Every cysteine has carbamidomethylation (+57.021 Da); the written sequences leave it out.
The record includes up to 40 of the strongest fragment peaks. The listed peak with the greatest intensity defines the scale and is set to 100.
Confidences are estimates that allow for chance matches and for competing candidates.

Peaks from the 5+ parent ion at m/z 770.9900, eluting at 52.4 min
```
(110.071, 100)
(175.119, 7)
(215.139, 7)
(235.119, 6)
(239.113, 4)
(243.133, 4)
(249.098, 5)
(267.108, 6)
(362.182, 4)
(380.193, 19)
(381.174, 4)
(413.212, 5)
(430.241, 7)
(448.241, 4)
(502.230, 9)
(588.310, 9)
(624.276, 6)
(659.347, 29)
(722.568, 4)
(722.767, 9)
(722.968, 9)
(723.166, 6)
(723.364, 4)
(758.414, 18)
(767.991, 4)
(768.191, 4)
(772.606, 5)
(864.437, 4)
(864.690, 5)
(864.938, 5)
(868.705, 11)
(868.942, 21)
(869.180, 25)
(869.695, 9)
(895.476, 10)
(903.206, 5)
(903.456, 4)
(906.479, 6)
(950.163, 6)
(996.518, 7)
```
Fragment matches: 110.071 is immonium H | 175.119 is y1 | 215.139 is a2 | 235.119 is internal-HP | 239.113 is internal-TH | 243.133 is b2 | 249.098 is internal-EH-18 | 267.108 is internal-EH | 362.182 is b3-18 | 380.193 is b3 | 413.212 is y4-17 | 430.241 is y4 | 448.241 is y9(2+) | 502.230 is b9(2+) | 588.310 is y6 | 624.276 is internal-PSSSHQ | 659.347 is y7 | 722.568 is y33(5+) | 722.767 is y33(5+) iso1 | 722.968 is y33(5+) iso2 | 723.166 is y33(5+) iso3 | 758.414 is y8 | 895.476 is y9 | 903.456 is y17-17(2+) | 906.479 is y25(3+) | 950.163 is y26(3+) | 996.518 is y10
Hits:
1. IEHPSSSHQMLSEIRPQAIEQVQTQTHVASAPASR: 90%
Modified residues: none | Elemental formula: C162H264N52O55S | Theoretical neutral mass: 3849.9180 Da | Matched intensity: 75% | From protein: AT-rich interactive domain-containing protein 2 (ARID2, Q68CP9) | Protein positions: 468-502 | Peptide ends: one end was not made by the enzyme | Order not fixed by the main ion series: I1-E2, P4-Q9, L11-Q25, S30-A31, P32-S34

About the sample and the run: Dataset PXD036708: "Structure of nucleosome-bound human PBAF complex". Sample origin: Homo sapiens. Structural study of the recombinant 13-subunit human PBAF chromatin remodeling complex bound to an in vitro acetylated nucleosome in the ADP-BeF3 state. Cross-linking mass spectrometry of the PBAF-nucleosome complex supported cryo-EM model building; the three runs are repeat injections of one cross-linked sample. The sample: strain: Expi293F; material: purified recombinant PBAF complex bound to acetylated nucleosome; treatment: DSS cross-linking with ADP-BeF3. For digestion, trypsin was used. Instrument used: Q Exactive. Fragmentation used: HCD.